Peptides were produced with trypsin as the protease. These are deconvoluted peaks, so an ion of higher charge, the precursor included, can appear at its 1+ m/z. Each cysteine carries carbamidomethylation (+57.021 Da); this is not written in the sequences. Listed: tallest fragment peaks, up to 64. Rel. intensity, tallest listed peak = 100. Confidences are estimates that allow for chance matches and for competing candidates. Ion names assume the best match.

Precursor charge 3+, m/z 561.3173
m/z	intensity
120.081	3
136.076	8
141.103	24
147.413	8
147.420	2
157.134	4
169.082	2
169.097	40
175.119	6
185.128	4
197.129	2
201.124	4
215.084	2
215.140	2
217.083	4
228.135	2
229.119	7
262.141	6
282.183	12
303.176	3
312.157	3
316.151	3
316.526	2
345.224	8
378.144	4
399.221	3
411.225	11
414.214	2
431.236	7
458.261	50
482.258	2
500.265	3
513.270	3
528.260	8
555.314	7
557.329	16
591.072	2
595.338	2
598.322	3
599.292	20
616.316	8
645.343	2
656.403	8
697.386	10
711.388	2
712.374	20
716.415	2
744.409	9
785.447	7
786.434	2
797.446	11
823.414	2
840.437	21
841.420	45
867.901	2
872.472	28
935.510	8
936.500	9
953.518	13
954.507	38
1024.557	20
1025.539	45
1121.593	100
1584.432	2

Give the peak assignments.
y2 +DK = 262.141, y4 +PV = 458.261, y5 +V = 557.329, y6 +V = 656.403, y7 +E = 785.447, y8 +S = 872.472, b2 +VE = 229.119, b5 +INV = 555.314, b7 +AA = 697.386, a2 = 201.124

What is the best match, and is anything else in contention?
VEINVAAISEVVPVDK
How sure: 99%
Alternatives: none close